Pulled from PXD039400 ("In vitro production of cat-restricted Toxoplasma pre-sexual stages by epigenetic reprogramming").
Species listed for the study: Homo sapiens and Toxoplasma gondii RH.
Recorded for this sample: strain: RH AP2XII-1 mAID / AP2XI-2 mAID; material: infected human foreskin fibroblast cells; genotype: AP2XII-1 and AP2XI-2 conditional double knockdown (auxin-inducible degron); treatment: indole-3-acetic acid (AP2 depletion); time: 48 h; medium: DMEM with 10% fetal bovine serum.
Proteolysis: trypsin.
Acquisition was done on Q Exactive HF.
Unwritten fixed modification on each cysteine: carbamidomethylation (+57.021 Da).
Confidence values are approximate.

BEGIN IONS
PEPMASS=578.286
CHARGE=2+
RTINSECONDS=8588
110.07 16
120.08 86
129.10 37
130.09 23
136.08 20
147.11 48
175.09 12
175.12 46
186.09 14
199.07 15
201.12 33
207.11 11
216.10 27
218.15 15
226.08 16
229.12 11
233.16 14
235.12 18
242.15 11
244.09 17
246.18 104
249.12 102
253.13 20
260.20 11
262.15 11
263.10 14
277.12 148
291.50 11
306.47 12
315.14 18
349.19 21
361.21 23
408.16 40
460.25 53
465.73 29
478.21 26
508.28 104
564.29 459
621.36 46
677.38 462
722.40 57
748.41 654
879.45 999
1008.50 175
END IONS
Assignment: FEMAIGNAFR
Assignment confidence: 0.99
Other contenders: none
Mods: none
Chemical formula: C52H78N14O14S
Calculated mass: 1154.5543 Da
Share of listed intensity explained: 78%
Bonds covered: 6 of 9
Protein: Cytoadherence-linked asexual protein (BN1205_013470, B6KQU6)
Location: 1366-1375
Taxon: Toxoplasma gondii
Measured neutral mass: 1154.557 Da
Order not shown by the fragments: G6-F9
Annotation: y8 = 879.45 | y7 = 748.41 | y6 = 677.38 | y5 = 564.29 | y9 = 1008.50 | b2 = 277.12 | a2 = 249.12 | Imm-F = 120.08 | y1 = 175.12 | b3 = 408.16 | int(AIG) = 242.15